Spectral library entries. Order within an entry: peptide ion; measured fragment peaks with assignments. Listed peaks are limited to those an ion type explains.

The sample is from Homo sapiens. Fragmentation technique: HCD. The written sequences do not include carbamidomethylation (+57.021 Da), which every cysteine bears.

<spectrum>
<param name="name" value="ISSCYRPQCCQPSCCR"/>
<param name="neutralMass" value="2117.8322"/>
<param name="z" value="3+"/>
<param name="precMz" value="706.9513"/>
<m_z>101.072 112.088 133.043 136.076 158.093 173.129 175.120 183.113 201.124 226.119 248.070 289.097 318.124 321.068 335.102 335.150 478.155 495.181 582.215 661.258 662.237 679.265 836.333 916.353 951.347 959.866 967.359 994.382 994.879 1003.385 1352.494</m_z>
<RelativeIntensity>0.22 0.22 0.96 0.21 0.12 0.43 0.44 0.14 0.18 0.18 0.17 0.12 0.15 0.25 0.12 0.22 0.14 0.19 0.15 0.14 0.20 1.00 0.21 0.13 0.10 0.58 0.11 0.13 0.22 0.87 0.28</RelativeIntensity>
<annotation>"Q immonium" "R-NH3 immonium" "C(cam) immonium" "Y immonium" "y_1-NH3" "a_2" "y_1" "b_2-H2O" "b_2" "int(PQ)" "int(SC)" "int(QC)" "y_2-NH3" "int(CC)" "int(SSC)" "y_2" "y_3-NH3" "y_3" "y_4" "y_5-H2O" "y_5-NH3" "y_5" "y_12 2+" "y_13 2+" "y_14-NH3 2+" "y_14 2+" "y_7" "y_15-H2O 2+" "y_15-NH3 2+" "y_15 2+" "y_10"</annotation>
</spectrum>
Est. probability: 0.99

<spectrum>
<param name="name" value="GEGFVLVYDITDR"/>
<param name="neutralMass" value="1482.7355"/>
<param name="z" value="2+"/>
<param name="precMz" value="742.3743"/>
<m_z>120.081 175.119 187.072 244.092 304.167 417.249 504.279 619.307 782.369 881.436 994.518 1093.580</m_z>
<RelativeIntensity>0.13 0.15 0.12 0.25 0.10 0.12 0.15 0.46 0.74 0.84 1.00 0.33</RelativeIntensity>
<annotation>"F immonium" "y_1" "b_2" "b_3" "int(GFV)" "int(GFVL)" "y_4" "y_5" "y_6" "y_7" "y_8" "y_9"</annotation>
</spectrum>
Est. probability: 0.99

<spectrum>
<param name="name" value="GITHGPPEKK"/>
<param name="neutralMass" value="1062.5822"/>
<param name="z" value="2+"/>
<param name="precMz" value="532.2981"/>
<m_z>110.072 129.102 130.087 143.118 147.113 155.082 167.094 171.113 195.088 199.109 211.120 227.103 239.115 252.135 257.198 272.161 275.208 324.157 355.199 381.179 381.227 391.211 396.723 409.219 438.248 447.245 452.249 466.241 501.307 523.295 563.298 580.352 598.357 637.372 655.378 774.427 789.390 792.437 893.478 917.488</m_z>
<RelativeIntensity>0.33 0.65 0.26 0.33 0.41 0.05 0.03 0.23 0.17 0.10 0.10 0.05 0.24 0.05 0.05 0.04 0.44 0.10 0.11 0.19 0.26 0.10 0.46 0.23 0.09 0.35 0.32 0.30 0.09 0.18 0.04 0.10 0.54 0.09 1.00 0.03 0.51 0.31 0.22 0.24</RelativeIntensity>
<annotation>"H immonium" "y_1-H2O" "y_1-NH3" "a_2" "y_1" "int(GP)" "int(HG-CO)" "b_2" "int(HG)" "int(PE-CO)" "int(TH-CO)" "int(PE)" "int(TH)" "int(GPP)" "y_2-H2O" "b_3" "y_2" "int(PPE)" "int(PEK)" "int(GPPE)" "a_4" "b_4-H2O" "y_7 2+" "b_4" "a_5" "y_8 2+" "int(PPEK)" "b_5" "y_4" "precursor-H2O 2+" "b_6" "y_5-H2O" "y_5" "y_6-H2O" "y_6" "y_7-H2O" "b_8" "y_7" "y_8" "b_9"</annotation>
</spectrum>
Est. probability: 0.99